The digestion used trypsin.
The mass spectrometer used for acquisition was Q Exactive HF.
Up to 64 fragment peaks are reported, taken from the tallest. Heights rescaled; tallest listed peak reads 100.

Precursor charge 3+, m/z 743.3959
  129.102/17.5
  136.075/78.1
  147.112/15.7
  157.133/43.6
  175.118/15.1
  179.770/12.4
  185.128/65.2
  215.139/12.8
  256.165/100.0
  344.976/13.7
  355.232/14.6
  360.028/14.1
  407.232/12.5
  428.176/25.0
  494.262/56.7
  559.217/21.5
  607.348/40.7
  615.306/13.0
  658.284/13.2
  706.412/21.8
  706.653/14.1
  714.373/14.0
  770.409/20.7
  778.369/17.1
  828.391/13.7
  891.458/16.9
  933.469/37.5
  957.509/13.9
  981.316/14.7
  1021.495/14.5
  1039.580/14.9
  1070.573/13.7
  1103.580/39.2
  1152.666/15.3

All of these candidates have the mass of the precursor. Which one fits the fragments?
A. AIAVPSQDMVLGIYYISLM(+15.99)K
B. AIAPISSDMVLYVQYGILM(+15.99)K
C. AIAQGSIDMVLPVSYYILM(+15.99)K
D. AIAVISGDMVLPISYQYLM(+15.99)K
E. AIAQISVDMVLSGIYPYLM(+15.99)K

AIAVPSQDMVLGIYYISLM(+15.99)K (A).

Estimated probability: 99%
Labelled peaks: 129.102 is y1-H2O+; 136.075 is Imm-Y; 147.112 is y1+; 157.133 is a2+; 185.128 is b2+; 256.165 is b3+; 355.232 is b4+; 407.232 is y3+; 428.176 is int(PSQD); 494.262 is y4+; 559.217 is int(PSQDM); 607.348 is y5+; 658.284 is int(PSQDMV); 706.412 is y6-CH4SO+; 770.409 is y6+; 933.469 is y7+; 1039.580 is y9-CH4SO+; 1103.580 is y9+; 1152.666 is y10-CH4SO+